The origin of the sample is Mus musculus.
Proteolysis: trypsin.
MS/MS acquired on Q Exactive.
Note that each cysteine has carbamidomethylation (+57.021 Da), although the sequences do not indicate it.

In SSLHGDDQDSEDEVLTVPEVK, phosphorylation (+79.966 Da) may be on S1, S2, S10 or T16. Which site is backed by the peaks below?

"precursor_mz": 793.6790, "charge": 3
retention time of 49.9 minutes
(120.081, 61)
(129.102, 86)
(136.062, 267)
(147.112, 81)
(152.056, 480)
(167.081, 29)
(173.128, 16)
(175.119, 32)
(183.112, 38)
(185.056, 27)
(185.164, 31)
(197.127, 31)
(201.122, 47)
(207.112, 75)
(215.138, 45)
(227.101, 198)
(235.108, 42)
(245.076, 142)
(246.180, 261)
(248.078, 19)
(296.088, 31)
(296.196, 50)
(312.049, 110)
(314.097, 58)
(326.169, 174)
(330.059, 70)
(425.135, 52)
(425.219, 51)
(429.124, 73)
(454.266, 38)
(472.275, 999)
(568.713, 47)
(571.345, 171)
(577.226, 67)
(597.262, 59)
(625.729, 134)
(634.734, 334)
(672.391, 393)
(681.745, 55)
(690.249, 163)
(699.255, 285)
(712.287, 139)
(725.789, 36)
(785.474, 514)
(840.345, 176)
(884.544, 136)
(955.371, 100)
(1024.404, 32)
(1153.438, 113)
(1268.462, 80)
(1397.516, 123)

The site that agrees with y6+ at 672.391, y7+ at 785.474 and y8+ at 884.544 is S10 and not T16. The site that agrees with b7+ at 712.287, b8+ at 840.345 and b9+ at 955.371 is S10 and not S2. b7+ at 712.287, b8+ at 840.345 and b9+ at 955.371: consistent with S10, not with S1. Site = S10; peptide = SSLHGDDQDS(+79.97)EDEVLTVPEVK.

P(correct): 99%
Identified fragments: {"y1-H2O+": 129.102, "y1+": 147.112, "int(SL-CO)": 173.128, "int(SL-H2O)": 183.112, "int(VP)": 197.127, "int(SL)": 201.122, "int(LT)": 215.138, "int(PE)": 227.101, "int(ED)": 245.076, "y2+": 246.180, "int(VPE)": 326.169, "y4-H2O+": 454.266, "y4+": 472.275, "y5+": 571.345, "b11-H3PO4++": 577.226, "b6+": 597.262, "b12-H3PO4++": 634.734, "y6+": 672.391, "b13-H3PO4++": 699.255, "b7+": 712.287, "y7+": 785.474, "b8+": 840.345, "y8+": 884.544, "b9+": 955.371, "b11-H3PO4+": 1153.438, "b12-H3PO4+": 1268.462, "b13-H3PO4+": 1397.516}